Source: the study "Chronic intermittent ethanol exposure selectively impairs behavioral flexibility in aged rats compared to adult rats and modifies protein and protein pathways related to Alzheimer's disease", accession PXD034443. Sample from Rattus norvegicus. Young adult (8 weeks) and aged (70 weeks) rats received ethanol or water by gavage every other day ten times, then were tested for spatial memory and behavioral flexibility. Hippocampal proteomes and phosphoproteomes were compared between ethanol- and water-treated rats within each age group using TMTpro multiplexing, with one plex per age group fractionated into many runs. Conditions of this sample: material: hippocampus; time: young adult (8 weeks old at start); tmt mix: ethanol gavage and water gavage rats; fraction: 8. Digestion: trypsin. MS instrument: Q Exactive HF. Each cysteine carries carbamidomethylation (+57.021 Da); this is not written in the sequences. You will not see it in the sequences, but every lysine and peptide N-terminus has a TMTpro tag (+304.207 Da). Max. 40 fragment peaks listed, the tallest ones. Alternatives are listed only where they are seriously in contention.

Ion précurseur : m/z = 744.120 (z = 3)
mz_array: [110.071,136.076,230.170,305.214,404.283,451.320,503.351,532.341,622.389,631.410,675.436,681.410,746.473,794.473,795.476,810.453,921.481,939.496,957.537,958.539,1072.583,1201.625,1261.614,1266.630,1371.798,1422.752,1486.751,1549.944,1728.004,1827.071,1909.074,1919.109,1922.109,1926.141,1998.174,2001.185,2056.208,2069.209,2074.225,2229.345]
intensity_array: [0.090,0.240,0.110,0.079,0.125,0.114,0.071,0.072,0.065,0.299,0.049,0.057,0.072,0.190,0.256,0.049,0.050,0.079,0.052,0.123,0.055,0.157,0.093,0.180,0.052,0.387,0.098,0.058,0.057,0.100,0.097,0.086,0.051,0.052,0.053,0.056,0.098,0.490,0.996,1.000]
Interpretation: VVTAALKEETEK
Estimated probability: 0.90
Chemical formula: C81[13C]21H175N17[15N]6O30; Calculated monoisotopic mass: 2229.3402 Da; Share of listed intensity explained: 16%; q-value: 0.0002; Precursor neutral mass: 2229.338 Da
Assignments:
  305.214 cleaved tag
  404.283 b1
  451.320 y1
  503.351 b2
  675.436 b4
  681.410 y3
  746.473 b5
  810.453 y4
  921.481 y5-18
  939.496 y5
  1371.798 y6
  1549.944 b9
  1728.004 y10
  1827.071 y11